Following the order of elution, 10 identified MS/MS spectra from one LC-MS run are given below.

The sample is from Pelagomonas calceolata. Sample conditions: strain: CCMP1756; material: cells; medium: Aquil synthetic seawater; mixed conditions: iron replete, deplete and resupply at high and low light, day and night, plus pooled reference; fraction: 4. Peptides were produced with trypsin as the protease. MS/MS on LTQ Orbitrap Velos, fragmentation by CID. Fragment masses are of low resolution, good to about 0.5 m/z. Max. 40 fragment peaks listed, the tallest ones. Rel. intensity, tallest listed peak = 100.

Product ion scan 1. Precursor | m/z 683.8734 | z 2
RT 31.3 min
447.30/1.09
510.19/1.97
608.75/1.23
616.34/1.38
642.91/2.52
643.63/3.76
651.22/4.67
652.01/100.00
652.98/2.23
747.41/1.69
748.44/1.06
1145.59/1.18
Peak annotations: 447.30 [y2]
Rank 1: (tmt)-NM(ox)EGSGVAK(tmt) (90%)
Modified residues: a TMT 6/10/11-plex tag on the N-terminus, oxidation on M2 and a TMT 6/10/11-plex tag on K9
Precursor neutral mass: 1365.732 Da

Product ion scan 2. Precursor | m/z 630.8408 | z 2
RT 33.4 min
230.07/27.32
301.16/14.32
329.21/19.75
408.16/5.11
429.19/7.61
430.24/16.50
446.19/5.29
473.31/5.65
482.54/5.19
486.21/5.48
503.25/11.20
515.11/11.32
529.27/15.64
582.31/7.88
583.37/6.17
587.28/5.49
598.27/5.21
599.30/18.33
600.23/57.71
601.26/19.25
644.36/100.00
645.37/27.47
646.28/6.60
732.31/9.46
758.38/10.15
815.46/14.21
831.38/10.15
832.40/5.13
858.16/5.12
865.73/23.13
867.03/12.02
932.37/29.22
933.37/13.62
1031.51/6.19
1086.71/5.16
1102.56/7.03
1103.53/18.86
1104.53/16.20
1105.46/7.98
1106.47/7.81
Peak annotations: 301.16 [a1], 329.21 [b1], 429.19 [y4-NH3], 430.24 [b2], 446.19 [y4], 486.21 [y5-NH3], 503.25 [y5], 529.27 [b3], 599.30 [y6-H2O], 600.23 [y6-NH3], 601.26 [y6-NH3 iso1], 644.36 [b4], 645.37 [b4 iso1], 732.31 [y7], 758.38 [b5], 815.46 [b6], 831.38 [y8], 832.40 [y8 iso1], 932.37 [y9], 933.37 [y9 iso1], 1086.71 [b9]
Rank 1: (tmt)-VTVDNGPSSR (99%)
Modified residues: a TMT 6/10/11-plex tag on the N-terminus
Precursor neutral mass: 1259.667 Da

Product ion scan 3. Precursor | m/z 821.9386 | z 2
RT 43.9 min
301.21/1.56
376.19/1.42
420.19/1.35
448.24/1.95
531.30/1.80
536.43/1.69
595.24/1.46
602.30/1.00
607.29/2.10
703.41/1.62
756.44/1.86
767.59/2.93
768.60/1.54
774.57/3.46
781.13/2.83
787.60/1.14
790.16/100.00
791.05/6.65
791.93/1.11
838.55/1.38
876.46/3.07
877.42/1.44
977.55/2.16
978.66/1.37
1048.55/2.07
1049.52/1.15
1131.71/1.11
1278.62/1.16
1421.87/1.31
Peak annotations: 301.21 [b1], 448.24 [b2], 607.29 [y3], 876.46 [y6], 877.42 [y6 iso1], 977.55 [y7], 978.66 [y7 iso1], 1048.55 [y8], 1049.52 [y8 iso1]
Rank 1: (tmt)-AFM(ox)ATAPTAC(cam)K(tmt) (90%)
Modified residues: a TMT 6/10/11-plex tag on the N-terminus, oxidation on M3, carbamidomethylation on C10 and a TMT 6/10/11-plex tag on K11
Precursor neutral mass: 1641.863 Da

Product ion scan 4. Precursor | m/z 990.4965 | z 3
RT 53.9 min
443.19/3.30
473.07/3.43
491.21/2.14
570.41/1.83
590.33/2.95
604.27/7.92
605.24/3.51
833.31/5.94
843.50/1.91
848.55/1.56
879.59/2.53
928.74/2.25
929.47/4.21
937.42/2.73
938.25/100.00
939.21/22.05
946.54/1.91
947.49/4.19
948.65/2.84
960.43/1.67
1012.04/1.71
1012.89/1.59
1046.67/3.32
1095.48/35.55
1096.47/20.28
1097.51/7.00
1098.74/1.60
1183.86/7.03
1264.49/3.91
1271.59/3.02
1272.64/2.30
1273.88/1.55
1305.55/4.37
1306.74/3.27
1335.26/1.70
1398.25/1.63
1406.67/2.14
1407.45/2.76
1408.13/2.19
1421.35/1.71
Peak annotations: 443.19 [b3], 590.33 [b4], 604.27 [y6], 605.24 [y6 iso1], 879.59 [b6], 938.25 [y15++], 947.49 [y9], 948.65 [y9 iso1], 1046.67 [y10], 1095.48 [b8], 1096.47 [b8 iso1], 1183.86 [b17++], 1305.55 [y12], 1306.74 [y12 iso1]
Rank 1: (tmt)-AAAFC(cam)ETDPK(tmt)DC(cam)VVVEDSTAGIR (99%)
Modified residues: a TMT 6/10/11-plex tag on the N-terminus, carbamidomethylation on C5, a TMT 6/10/11-plex tag on K10 and carbamidomethylation on C12
Precursor neutral mass: 2968.468 Da

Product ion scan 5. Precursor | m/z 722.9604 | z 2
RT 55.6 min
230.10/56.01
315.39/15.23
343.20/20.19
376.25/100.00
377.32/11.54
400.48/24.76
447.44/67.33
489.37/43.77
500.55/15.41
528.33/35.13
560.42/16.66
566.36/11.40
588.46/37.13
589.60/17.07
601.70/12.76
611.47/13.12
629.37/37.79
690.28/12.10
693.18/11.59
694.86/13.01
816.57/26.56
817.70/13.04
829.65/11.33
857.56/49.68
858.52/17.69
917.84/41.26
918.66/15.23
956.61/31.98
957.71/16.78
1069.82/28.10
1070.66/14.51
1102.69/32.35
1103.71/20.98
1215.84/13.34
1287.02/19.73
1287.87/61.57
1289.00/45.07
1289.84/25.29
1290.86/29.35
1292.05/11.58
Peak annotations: 315.39 [a1], 343.20 [b1], 376.25 [y1], 377.32 [y1 iso1], 489.37 [y2], 528.33 [b3], 588.46 [y3], 589.60 [y3 iso1], 611.47 [b4-H2O], 629.37 [b4], 816.57 [y5], 817.70 [y5 iso1], 857.56 [b6], 858.52 [b6 iso1], 917.84 [y6], 918.66 [y6 iso1], 956.61 [b7], 957.71 [b7 iso1], 1102.69 [y8], 1103.71 [y8 iso1]
Rank 1: (tmt)-LGQTVEVLK(tmt) (99%)
Modified residues: a TMT 6/10/11-plex tag on the N-terminus and a TMT 6/10/11-plex tag on K9
Precursor neutral mass: 1443.906 Da

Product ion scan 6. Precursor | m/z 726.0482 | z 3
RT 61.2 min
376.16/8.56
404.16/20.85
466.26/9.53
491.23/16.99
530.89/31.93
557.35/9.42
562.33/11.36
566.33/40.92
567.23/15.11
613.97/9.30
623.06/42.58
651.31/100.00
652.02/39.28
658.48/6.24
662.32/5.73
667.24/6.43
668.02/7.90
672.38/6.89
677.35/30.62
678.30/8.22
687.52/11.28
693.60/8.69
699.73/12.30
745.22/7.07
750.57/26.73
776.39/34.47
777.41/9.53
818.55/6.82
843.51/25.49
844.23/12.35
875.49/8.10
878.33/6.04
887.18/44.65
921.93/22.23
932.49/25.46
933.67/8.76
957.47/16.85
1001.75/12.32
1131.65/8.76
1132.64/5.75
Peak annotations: 404.16 [y4], 491.23 [y5], 530.89 [b8++], 562.33 [y6], 566.33 [b9++], 613.97 [b10-H2O++], 623.06 [b10++], 651.31 [b11++], 677.35 [y7], 678.30 [y7 iso1], 750.57 [b13++], 776.39 [y8], 777.41 [y8 iso1], 818.55 [b6], 843.51 [b15++], 875.49 [y9], 887.18 [b16++], 932.49 [y10], 933.67 [y10 iso1], 1001.75 [b19++], 1131.65 [b9], 1132.64 [b9 iso1]
Rank 1: (tmt)-TIDGSDIEALGVVDASSAAR (99%)
Modified residues: a TMT 6/10/11-plex tag on the N-terminus
Precursor neutral mass: 2175.123 Da

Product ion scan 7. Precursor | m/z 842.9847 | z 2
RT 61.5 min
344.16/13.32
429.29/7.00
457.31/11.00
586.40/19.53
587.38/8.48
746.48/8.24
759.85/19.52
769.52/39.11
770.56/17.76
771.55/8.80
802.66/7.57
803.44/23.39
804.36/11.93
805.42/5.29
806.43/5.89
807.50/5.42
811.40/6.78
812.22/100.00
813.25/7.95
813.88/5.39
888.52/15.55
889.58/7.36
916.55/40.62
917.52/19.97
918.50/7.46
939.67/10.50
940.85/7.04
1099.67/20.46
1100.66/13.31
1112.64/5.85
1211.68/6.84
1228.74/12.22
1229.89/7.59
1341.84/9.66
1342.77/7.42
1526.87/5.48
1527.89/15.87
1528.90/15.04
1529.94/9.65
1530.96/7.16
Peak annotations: 344.16 [b1], 429.29 [a2], 457.31 [b2], 586.40 [b3], 587.38 [b3 iso1], 746.48 [b4], 769.52 [y7], 770.56 [y7 iso1], 803.44 [b5], 804.36 [b5 iso1], 888.52 [a6], 916.55 [b6], 917.52 [b6 iso1], 939.67 [y9], 940.85 [y9 iso1], 1099.67 [y10], 1100.66 [y10 iso1], 1112.64 [b8], 1228.74 [y11], 1229.89 [y11 iso1], 1341.84 [y12], 1342.77 [y12 iso1]
Rank 1: (tmt)-NLEC(cam)GIPVVVLSR (99%)
Modified residues: a TMT 6/10/11-plex tag on the N-terminus and carbamidomethylation on C4
Precursor neutral mass: 1683.955 Da

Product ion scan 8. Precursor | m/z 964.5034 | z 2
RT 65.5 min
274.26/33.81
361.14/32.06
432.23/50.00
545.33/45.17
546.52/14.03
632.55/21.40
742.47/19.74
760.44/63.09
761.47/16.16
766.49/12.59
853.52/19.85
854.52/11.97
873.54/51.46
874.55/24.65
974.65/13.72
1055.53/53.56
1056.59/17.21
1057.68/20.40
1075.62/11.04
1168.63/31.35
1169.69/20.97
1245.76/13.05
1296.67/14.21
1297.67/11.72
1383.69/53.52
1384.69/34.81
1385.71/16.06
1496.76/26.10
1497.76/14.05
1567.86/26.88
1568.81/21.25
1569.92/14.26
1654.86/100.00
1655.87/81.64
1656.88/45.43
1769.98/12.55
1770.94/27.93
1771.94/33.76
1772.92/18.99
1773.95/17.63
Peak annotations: 274.26 [y2], 361.14 [b1], 432.23 [b2], 545.33 [b3], 546.52 [b3 iso1], 632.55 [b4], 742.47 [b5-H2O], 760.44 [b5], 761.47 [b5 iso1], 766.49 [y6], 853.52 [y7], 854.52 [y7 iso1], 873.54 [b6], 874.55 [b6 iso1], 974.65 [b7], 1055.53 [y9], 1056.59 [y9 iso1], 1057.68 [b8-H2O], 1075.62 [b8], 1168.63 [y10], 1169.69 [y10 iso1], 1245.76 [b10-H2O], 1296.67 [y11], 1297.67 [y11 iso1], 1383.69 [y12], 1384.69 [y12 iso1], 1496.76 [y13], 1497.76 [y13 iso1], 1567.86 [y14], 1568.81 [y14 iso1], 1654.86 [b13], 1655.87 [b13 iso1]
Rank 1: (tmt)-MALSQLTTSTFEDVR (99%)
Modified residues: a TMT 6/10/11-plex tag on the N-terminus
Precursor neutral mass: 1926.992 Da

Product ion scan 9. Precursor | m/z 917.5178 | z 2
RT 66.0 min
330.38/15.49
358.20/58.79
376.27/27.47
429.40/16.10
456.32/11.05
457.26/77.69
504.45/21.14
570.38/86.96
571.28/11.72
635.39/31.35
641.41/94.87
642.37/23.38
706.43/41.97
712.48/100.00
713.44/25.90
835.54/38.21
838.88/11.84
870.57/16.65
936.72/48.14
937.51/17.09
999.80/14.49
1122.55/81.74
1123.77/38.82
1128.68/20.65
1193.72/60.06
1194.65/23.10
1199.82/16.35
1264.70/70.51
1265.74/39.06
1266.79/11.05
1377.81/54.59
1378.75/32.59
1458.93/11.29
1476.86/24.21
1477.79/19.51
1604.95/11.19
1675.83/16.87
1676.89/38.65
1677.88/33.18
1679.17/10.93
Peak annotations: 330.38 [a1], 358.20 [b1], 376.27 [y1], 429.40 [a2], 457.26 [b2], 504.45 [y2], 570.38 [b3], 571.28 [b3 iso1], 635.39 [y3], 641.41 [b4], 642.37 [b4 iso1], 706.43 [y4], 712.48 [b5], 713.44 [b5 iso1], 835.54 [y5], 870.57 [a6], 936.72 [y6], 999.80 [b7], 1122.55 [y7], 1128.68 [b8], 1193.72 [y8], 1194.65 [y8 iso1], 1199.82 [b9], 1264.70 [y9], 1265.74 [y9 iso1], 1377.81 [y10], 1378.75 [y10 iso1], 1458.93 [b11], 1476.86 [y11], 1477.79 [y11 iso1]
Rank 1: (tmt)-QVIAAWTEAMQK(tmt) (99%)
Modified residues: a TMT 6/10/11-plex tag on the N-terminus and a TMT 6/10/11-plex tag on K12
Precursor neutral mass: 1833.021 Da

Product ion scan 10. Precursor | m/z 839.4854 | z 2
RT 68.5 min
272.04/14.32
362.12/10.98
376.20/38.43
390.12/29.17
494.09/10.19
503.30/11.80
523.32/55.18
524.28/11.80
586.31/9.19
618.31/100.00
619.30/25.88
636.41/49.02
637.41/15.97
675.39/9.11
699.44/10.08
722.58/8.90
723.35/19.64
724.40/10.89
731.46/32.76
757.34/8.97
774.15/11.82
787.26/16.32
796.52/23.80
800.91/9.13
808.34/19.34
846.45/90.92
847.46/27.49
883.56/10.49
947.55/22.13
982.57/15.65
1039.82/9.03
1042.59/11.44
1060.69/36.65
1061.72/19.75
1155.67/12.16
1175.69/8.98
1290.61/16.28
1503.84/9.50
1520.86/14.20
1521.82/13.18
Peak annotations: 362.12 [a1], 376.20 [y1], 390.12 [b1], 503.30 [b2], 523.32 [y2], 524.28 [y2 iso1], 618.31 [b3], 619.30 [b3 iso1], 636.41 [y3], 637.41 [y3 iso1], 731.46 [b4], 846.45 [b5], 847.46 [b5 iso1], 947.55 [y6], 1042.59 [b7], 1060.69 [y7], 1061.72 [y7 iso1], 1155.67 [b8], 1175.69 [y8]
Rank 1: (tmt)-C(cam)IDLDPVLFK(tmt) (99%)
Modified residues: a TMT 6/10/11-plex tag on the N-terminus, carbamidomethylation on C1 and a TMT 6/10/11-plex tag on K10
Precursor neutral mass: 1676.956 Da